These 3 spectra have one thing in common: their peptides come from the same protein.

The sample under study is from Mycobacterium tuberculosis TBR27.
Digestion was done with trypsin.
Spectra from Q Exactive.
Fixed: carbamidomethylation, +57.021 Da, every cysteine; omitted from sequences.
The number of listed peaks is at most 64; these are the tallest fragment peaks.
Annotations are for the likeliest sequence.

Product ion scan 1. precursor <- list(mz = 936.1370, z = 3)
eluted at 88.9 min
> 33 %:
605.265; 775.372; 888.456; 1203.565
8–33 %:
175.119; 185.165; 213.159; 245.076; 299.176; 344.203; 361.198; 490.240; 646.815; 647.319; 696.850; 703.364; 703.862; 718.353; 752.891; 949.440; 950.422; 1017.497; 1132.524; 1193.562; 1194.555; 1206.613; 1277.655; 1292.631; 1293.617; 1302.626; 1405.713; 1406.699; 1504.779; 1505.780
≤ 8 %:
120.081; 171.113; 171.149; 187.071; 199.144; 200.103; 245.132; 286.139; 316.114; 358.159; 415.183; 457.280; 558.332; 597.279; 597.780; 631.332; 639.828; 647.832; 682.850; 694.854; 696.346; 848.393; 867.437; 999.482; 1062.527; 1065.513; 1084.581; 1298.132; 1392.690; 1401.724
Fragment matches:
ion	m/z
int. VA	171.113
int. VV-CO	171.149
y(1)	175.119
a(2)	185.165
int. AD	187.071
int. VV	199.144
int. AQ	200.103
b(2)	213.159
int. DE	245.076
int. ML	245.132
int. VAD	286.139
int. AQV	299.176
int. ADE	316.114
b(3)	344.203
int. DEL	358.159
y(2)	361.198
int. VADE	415.183
b(4)	457.280
y(3)	490.240
b(5)	558.332
y(4)	605.265
b(13)-NH3^2+	694.854
b(13)^2+	703.364
b(13)^2+ 13C	703.862
y(5)	718.353
b(14)^2+	752.891
y(6)	775.372
b(8)	867.437
y(7)	888.456
y(8)-H2O	999.482
y(8)	1017.497
y(9)	1132.524
y(10)	1203.565
b(11)	1206.613
b(12)	1277.655
y(11)	1302.626
b(13)	1405.713
b(13) 13C	1406.699
b(14)	1504.779
b(14) 13C	1505.780
Call: IVMLTGDHPEIAQVVADELGIDEWR
P(correct): 0.99

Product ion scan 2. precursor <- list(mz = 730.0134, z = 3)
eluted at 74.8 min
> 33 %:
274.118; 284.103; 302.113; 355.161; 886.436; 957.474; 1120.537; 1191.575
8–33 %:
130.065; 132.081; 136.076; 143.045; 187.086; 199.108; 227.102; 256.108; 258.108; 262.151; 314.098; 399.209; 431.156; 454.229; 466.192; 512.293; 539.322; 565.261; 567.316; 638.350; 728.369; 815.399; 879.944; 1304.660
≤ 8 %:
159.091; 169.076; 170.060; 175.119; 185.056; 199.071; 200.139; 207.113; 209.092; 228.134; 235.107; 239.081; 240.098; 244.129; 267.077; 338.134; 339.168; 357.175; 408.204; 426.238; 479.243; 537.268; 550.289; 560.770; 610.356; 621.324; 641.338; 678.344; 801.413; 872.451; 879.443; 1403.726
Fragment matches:
ion	m/z
imm Y	136.076
imm W	159.091
y(1)	175.119
int. EP-CO	199.108
int. QV-CO	200.139
int. AY-CO	207.113
int. EP-H2O	209.092
int. EP	227.102
int. QV	228.134
int. AY	235.107
int. EQ-H2O	240.098
int. EQ	258.108
y(2)	262.151
a(2)	274.118
b(2)-H2O	284.103
b(2)	302.113
int. EQV-H2O	339.168
int. PEQ	355.161
int. EQV	357.175
y(3)	399.209
y(7)^2+	408.204
b(3)	431.156
int. PEQV	454.229
y(9)^2+	479.243
y(4)	512.293
y(10)^2+	560.770
int. PEQVL	567.316
int. PEQVLA	638.350
y(5)	641.338
y(6)	728.369
y(7)	815.399
y(16)^2+	879.443
y(16)^2+ 13C	879.944
y(8)	886.436
y(9)	957.474
y(10)	1120.537
y(11)	1191.575
y(12)	1304.660
y(13)	1403.726
Call: DWEPEQVLAYAASSEIHSR
P(correct): 0.99

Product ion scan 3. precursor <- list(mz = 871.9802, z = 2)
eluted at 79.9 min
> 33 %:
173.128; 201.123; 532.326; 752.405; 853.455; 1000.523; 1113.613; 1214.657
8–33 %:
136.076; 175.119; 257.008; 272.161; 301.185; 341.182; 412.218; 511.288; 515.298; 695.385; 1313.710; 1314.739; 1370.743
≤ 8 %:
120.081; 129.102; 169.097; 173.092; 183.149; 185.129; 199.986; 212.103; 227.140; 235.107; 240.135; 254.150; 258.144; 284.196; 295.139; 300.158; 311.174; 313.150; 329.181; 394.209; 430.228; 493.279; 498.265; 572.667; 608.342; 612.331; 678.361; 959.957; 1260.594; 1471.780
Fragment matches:
ion	m/z
imm F	120.081
imm Y	136.076
int. AT	173.092
a(2)	173.128
y(1)	175.119
b(2)	201.123
int. TGV-H2O	240.135
b(3)-H2O	254.150
int. TGV	258.144
b(3)	272.161
int. VATG	329.181
b(5)-H2O	412.218
b(5)	430.228
b(6)-H2O	511.288
y(4)-NH3	515.298
y(4)	532.326
b(7)-H2O	612.331
y(5)-NH3	678.361
y(5)	695.385
y(6)	752.405
y(7)	853.455
y(8)	1000.523
y(9)	1113.613
y(10)	1214.657
y(11)	1313.710
y(12)	1370.743
y(13)	1471.780
Call: TVATGVTIFTGYPFLR
P(correct): 0.99

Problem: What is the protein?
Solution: Manganese-exporting P-type ATPase (ctpC, P9WPT5).

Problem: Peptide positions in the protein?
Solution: TVATGVTIFTGYPFLR (128-143), DWEPEQVLAYAASSEIHSR (429-447), IVMLTGDHPEIAQVVADELGIDEWR (559-583).

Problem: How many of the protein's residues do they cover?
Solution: Out of 718 residues, 60; that is 8%.